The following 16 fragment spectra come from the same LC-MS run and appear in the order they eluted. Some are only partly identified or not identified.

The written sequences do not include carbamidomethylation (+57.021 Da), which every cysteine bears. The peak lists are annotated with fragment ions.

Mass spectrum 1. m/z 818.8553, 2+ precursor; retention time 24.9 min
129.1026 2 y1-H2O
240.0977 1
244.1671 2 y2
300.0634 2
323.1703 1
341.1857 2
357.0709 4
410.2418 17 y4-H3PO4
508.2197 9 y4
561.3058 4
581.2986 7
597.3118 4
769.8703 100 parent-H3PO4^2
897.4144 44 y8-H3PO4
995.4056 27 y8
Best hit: KQQQEPTCEPS(ph)PK
Confidence in the match: 0.90
Bonds covered: 3 of 12
Measured neutral mass: 1635.696 Da

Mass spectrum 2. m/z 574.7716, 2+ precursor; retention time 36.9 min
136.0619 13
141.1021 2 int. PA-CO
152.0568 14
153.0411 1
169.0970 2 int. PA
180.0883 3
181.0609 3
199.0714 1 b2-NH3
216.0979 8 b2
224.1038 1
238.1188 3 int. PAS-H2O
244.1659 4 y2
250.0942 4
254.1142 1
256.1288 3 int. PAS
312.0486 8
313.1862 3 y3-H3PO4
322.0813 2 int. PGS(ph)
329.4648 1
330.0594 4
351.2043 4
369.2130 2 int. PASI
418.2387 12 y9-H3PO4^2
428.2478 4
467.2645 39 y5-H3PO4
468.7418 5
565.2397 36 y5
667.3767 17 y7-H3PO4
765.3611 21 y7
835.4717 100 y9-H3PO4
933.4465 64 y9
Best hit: SQPASIPGS(ph)PK
Confidence in the match: 0.99
Bonds covered: 4 of 10
Measured neutral mass: 1147.529 Da

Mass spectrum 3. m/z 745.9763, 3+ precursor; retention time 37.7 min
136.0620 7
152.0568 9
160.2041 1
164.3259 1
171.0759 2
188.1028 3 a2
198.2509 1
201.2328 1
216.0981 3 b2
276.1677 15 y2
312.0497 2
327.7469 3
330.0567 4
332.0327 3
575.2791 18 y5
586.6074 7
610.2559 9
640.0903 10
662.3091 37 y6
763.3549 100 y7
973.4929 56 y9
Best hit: NTGGDS(ph)KTAPSS(ph)PLTSPSDTR
Confidence in the match: 0.35
Next best: NTGGDSKT(ph)APSS(ph)PLTSPSDTR (confidence 0.25); NTGGDSKTAPS(ph)S(ph)PLTSPSDTR (confidence 0.10); NTGGDS(ph)KT(ph)APSSPLTSPSDTR (confidence 0.05); other (confidence 0.25)
Measured neutral mass: 2234.907 Da

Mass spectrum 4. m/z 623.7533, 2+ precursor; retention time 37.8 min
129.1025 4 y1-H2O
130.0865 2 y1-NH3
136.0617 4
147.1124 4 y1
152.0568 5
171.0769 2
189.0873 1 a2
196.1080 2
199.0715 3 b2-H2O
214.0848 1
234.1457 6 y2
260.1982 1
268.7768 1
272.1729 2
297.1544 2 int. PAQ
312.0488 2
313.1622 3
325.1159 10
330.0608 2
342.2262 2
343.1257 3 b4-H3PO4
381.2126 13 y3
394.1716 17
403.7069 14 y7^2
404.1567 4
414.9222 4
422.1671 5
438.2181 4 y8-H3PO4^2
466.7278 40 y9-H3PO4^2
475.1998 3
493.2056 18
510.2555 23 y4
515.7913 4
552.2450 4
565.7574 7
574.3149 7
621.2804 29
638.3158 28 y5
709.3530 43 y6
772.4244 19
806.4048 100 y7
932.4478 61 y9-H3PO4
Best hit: ESGS(ph)PAQEFSK
Confidence in the match: 0.99
Bonds covered: 7 of 10
Measured neutral mass: 1245.492 Da

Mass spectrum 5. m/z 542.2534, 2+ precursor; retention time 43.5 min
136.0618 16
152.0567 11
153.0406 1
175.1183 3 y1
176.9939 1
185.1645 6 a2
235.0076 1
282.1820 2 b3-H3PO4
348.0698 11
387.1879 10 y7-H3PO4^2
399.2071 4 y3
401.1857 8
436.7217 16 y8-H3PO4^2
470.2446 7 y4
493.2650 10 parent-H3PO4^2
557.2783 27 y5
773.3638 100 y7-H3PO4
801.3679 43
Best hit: LVS(ph)FSASHR
Confidence in the match: 0.99
Bonds covered: 4 of 8
Measured neutral mass: 1082.492 Da

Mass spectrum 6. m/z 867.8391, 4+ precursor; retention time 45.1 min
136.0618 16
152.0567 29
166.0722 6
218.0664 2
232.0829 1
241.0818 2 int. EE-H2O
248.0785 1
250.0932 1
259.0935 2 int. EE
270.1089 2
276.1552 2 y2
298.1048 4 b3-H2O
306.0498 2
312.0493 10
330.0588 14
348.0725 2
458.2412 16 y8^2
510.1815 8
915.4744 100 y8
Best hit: EGEET(ph)EGS(ph)EEEDRENDKAEETPNESVLEK
Confidence in the match: 0.30
Next best: EGEETEGS(ph)EEEDRENDKAEET(ph)PNESVLEK (confidence 0.20); EGEET(ph)EGSEEEDRENDKAEET(ph)PNESVLEK (confidence 0.10); other (confidence 0.40)
Measured neutral mass: 3467.327 Da

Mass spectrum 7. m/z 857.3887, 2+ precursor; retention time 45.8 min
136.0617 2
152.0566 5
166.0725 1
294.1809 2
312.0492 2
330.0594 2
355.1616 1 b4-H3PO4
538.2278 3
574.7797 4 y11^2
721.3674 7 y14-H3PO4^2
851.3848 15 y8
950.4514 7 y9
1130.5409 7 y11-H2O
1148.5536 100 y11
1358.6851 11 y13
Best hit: SST(ph)PLPTVSSSAENTR
Confidence in the match: 0.75
Next best: SS(ph)TPLPTVSSSAENTR (confidence 0.05); S(ph)STPLPTVSSSAENTR (confidence 0.05)
Measured neutral mass: 1712.763 Da

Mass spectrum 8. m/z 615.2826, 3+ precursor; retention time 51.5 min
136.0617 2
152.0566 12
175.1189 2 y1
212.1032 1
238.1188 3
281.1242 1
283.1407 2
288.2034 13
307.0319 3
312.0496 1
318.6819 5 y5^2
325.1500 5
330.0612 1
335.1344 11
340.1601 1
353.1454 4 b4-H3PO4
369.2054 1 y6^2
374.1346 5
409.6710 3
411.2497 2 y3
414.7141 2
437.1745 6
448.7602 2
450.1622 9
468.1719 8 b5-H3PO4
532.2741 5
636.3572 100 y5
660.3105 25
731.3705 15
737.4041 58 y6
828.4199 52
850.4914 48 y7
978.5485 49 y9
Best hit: (pyro)-QAS(ph)TDAGTAGALTPQHVR
Confidence in the match: 0.50
Next best: (pyro)-QAST(ph)DAGTAGALTPQHVR (confidence 0.35); (pyro)-QASTDAGT(ph)AGALTPQHVR (confidence 0.05)
Measured neutral mass: 1842.826 Da

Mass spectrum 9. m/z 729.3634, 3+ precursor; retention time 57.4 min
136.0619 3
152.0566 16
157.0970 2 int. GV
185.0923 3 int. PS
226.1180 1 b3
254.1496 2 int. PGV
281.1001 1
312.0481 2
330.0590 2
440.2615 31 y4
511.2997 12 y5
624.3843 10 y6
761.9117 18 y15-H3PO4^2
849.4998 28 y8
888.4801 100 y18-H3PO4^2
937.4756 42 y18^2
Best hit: GAPSPGVLGPHAS(ph)EPQLAPPAR
Confidence in the match: 0.90
Bonds covered: 6 of 21
Measured neutral mass: 2185.068 Da

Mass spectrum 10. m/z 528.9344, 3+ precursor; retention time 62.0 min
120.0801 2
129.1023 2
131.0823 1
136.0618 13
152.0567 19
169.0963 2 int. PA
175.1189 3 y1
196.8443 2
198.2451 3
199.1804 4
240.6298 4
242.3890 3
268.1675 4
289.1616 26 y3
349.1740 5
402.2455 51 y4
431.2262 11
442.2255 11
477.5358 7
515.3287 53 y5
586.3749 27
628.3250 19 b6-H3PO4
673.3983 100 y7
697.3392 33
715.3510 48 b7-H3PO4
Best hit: YRPAS(ph)ASVSALIGGR
Confidence in the match: 0.90
Next best: YRPASAS(ph)VSALIGGR (confidence 0.10)
Bonds covered: 5 of 14
Measured neutral mass: 1583.781 Da

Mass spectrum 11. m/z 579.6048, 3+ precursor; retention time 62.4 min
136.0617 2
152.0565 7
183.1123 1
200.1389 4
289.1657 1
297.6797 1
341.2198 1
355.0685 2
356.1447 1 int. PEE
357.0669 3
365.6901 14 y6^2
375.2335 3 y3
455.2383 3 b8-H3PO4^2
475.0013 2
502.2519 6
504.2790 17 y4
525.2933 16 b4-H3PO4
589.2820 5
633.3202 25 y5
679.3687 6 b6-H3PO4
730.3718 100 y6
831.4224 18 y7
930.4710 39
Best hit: WRLS(ph)PGETPEESLR
Confidence in the match: 0.99
Bonds covered: 5 of 13
Measured neutral mass: 1735.793 Da

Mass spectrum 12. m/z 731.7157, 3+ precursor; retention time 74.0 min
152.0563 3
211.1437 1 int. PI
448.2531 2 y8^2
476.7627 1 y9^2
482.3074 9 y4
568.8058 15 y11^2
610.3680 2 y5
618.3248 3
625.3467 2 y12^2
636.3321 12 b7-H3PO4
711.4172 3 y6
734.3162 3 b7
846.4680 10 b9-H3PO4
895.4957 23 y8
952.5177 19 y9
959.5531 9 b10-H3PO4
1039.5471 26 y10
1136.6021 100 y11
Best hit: LS(ph)PSPTAPILPSGPSTQPPLR
Confidence in the match: 0.45
Next best: LSPS(ph)PTAPILPSGPSTQPPLR (confidence 0.40); LSPSPT(ph)APILPSGPSTQPPLR (confidence 0.05)
Measured neutral mass: 2192.125 Da

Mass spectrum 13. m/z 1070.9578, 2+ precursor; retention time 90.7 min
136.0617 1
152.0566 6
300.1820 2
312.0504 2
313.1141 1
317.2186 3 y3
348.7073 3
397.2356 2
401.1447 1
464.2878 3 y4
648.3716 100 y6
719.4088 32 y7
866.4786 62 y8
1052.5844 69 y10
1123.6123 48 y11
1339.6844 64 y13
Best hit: FDS(ph)NEEDTASVFAPSFGLK
Confidence in the match: 0.90
Bonds covered: 8 of 18
Measured neutral mass: 2139.901 Da

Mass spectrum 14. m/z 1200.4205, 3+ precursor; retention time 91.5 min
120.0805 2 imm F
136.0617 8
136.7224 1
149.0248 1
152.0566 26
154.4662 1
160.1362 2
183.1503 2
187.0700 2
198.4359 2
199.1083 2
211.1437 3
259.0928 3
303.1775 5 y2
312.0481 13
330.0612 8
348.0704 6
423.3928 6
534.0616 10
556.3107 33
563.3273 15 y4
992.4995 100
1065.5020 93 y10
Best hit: S(ph)DDTSDEDFVEEAGEEDGGS(ph)DGMGGDGSEFLQR
Confidence in the match: 0.15
Next best: SDDTS(ph)DEDFVEEAGEEDGGS(ph)DGMGGDGSEFLQR (confidence 0.15); SDDT(ph)SDEDFVEEAGEEDGGS(ph)DGMGGDGSEFLQR (confidence 0.10); S(ph)DDTS(ph)DEDFVEEAGEEDGGSDGMGGDGSEFLQR (confidence 0.10); other (confidence 0.50)
Measured neutral mass: 3598.240 Da

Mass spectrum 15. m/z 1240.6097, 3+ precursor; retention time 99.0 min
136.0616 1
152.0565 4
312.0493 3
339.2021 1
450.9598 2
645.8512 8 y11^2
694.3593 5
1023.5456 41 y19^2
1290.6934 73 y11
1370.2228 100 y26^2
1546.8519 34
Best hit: (ac)-MLSGS(ph)PGQTPPAPFPSPPPPAPAQPPPPFPQFHVK
Confidence in the match: 0.40
Next best: (ac)-MLSGSPGQT(ph)PPAPFPSPPPPAPAQPPPPFPQFHVK (confidence 0.10); (ac)-MLS(ph)GSPGQTPPAPFPSPPPPAPAQPPPPFPQFHVK (confidence 0.05); other (confidence 0.45)
Measured neutral mass: 3718.807 Da

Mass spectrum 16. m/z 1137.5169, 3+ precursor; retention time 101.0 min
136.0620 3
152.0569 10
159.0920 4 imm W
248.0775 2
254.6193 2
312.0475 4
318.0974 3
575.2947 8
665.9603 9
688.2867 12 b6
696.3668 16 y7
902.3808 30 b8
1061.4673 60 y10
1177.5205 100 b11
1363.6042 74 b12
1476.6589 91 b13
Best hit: RSDAEEVDFAGWLCSTIGLNQPST(ph)PTHAASI
Confidence in the match: 0.40
Next best: RSDAEEVDFAGWLCSTIGLNQPS(ph)TPTHAASI (confidence 0.20); other (confidence 0.40)
Measured neutral mass: 3409.529 Da

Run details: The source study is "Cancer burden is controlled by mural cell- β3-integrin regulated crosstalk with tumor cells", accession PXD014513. Organism: Mus musculus. The sample: extract: TiO2 phosphopeptide enrichment. Proteins were cut into peptides with trypsin. Which instrument? Q Exactive Plus.